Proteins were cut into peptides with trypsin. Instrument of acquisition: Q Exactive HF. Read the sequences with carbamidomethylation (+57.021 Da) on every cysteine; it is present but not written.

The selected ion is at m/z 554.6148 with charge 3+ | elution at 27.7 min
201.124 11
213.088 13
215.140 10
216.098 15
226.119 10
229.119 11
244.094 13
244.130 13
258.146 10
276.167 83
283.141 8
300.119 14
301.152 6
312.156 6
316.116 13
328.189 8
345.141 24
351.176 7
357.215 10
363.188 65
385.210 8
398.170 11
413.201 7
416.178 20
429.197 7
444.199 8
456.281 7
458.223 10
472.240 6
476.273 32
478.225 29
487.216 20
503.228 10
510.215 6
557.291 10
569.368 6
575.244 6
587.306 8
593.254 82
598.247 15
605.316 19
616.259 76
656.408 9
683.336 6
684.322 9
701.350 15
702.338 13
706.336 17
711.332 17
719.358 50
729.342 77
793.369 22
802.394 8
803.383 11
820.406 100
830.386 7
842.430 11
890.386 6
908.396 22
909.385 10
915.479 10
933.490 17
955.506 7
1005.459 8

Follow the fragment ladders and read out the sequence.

From precursor m/z 554.6148 and charge 3+, the neutral mass comes to 1660.823 Da.

Start at 19.018 (water plus a proton) and follow the y series from the C-terminus:
y ion 363.188: +344.170 = a gap, left open
y ion 476.273: +113.085 = L/I
y ion 605.316: +129.043 = E
y ion 719.358: +114.042 = N
y ion 820.406: +101.048 = T
y ion 933.490: +113.084 = L/I
The last y ion falls 728.34 short of MH+, which corresponds to a gap, left open

b-ion series, N-terminus onward, starting at 1.007 (a proton):
b ion 301.152: +300.145 = a gap, left open
b ion 416.178: +115.026 = D
b ion 487.216: +71.038 = A
b ion 616.259: +129.043 = E
b ion 729.342: +113.083 = L/I
b ion 842.430: +113.088 = L/I

The steps fix [gap 300.145]DAELLTNEL[gap 344.170], where a mass stands for residues that they leave open. L stands for leucine or isoleucine, which have the same mass.

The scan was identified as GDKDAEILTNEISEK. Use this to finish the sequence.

- GDK: calculated 300.143, observed 300.145
- SEK: calculated 344.170, observed 344.170
Peptide mass: 1660.816 Da (calculated).

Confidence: 0.99
Peak annotations:
mz,ion
201.124,int IS
215.140,int LT
216.098,int TN
244.094,int NE
244.130,int DK
258.146,y2-H2O+
283.141,b3-H2O+
300.119,b6-NH3++
301.152,b3+
316.116,int DAE
345.141,int TNE
351.176,y6-H2O++
363.188,y3+
398.170,b4-H2O+
413.201,b8-NH3++
416.178,b4+
429.197,int DAEI
458.223,int LTNE
472.240,b9++
476.273,y4+
487.216,b5+
587.306,y5-H2O+
598.247,b6-H2O+
605.316,y5+
616.259,b6+
701.350,y6-H2O+
702.338,y6-NH3+
711.332,b7-H2O+
719.358,y6+
729.342,b7+
802.394,y7-H2O+
803.383,y7-NH3+
820.406,y7+
842.430,b8+
915.479,y8-H2O+
933.490,y8+